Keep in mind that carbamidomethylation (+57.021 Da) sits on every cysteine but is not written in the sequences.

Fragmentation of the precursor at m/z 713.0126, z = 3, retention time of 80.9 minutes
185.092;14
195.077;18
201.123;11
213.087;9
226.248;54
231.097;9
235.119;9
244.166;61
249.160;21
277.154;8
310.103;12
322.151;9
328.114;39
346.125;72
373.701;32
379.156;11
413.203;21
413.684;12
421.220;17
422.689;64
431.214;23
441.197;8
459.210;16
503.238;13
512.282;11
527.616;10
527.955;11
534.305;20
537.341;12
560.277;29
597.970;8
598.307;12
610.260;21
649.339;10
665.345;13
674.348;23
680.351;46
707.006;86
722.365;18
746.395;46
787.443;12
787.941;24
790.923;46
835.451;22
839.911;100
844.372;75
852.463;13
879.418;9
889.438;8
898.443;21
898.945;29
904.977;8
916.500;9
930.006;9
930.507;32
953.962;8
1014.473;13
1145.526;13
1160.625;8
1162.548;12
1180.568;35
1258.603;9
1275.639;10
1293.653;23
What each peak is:
- y16++, 839.911
- p-H2O+++, 707.006
- y8, 844.372
- b3, 346.125
- y8++, 422.689
- y2, 244.166
- p-H3PO4+++, 680.351
- y16-H3PO4++, 790.923
- y8-H3PO4, 746.395
- b3-H2O, 328.114
- b11, 1180.568
- y8-H3PO4++, 373.701
- b18-H3PO4++ 13C, 898.945
- b12, 1293.653
- b8-H2O++, 431.214
- b18-H3PO4++, 898.443
- internal DIPS, 413.203
- y6, 610.260
- internal PSHVL, 534.305
- internal PSHV, 421.220
- b4, 459.210
- internal PS, 185.092
- internal PSHVLM, 665.345
- y10, 1014.473
- y11, 1145.526
- y17+++ 13C, 598.307
- b11-H2O, 1162.548
- y8-H2O++, 413.684
- y6-H3PO4, 512.282
- y7-H3PO4, 649.339
- b12-H2O, 1275.639
- internal PSH, 322.151
- internal PH, 235.119
- y12, 1258.603
- b2, 231.097
- b2-H2O, 213.087
- y10-H3PO4, 916.500
- b8, 879.418
- y18++, 953.962
- y18-H3PO4++, 904.977
- y12-H3PO4, 1160.625
- y17+++, 597.970
- b4-H2O, 441.197
Assignment: ETDIPSHVLMGIPHGAAS(ph)PK
Confidence: very high, 99%
Modified residues: phosphorylation on S18
Molecular formula: C90H146N25O31PS
Calculated mass: 2136.0075 Da
Mass error: +4.0 ppm
Intensity explained: 75%
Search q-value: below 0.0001
Precursor neutral mass: 2136.016 Da
Residues whose order the peaks leave open: E1-T2, P5-V8, P13-H14, G15-S18, P19-K20

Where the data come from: The sample comes from Arabidopsis thaliana. Conditions of this sample: strain: Col-0; genotype: wild type; material: shoot; treatment: abscisic acid (ABA); dose: 50 µM; time: 90 min; extract: phosphopeptide enrichment (HAMMOC). Protease: trypsin. The instrument was Q Exactive, and the fragmentation method was HCD.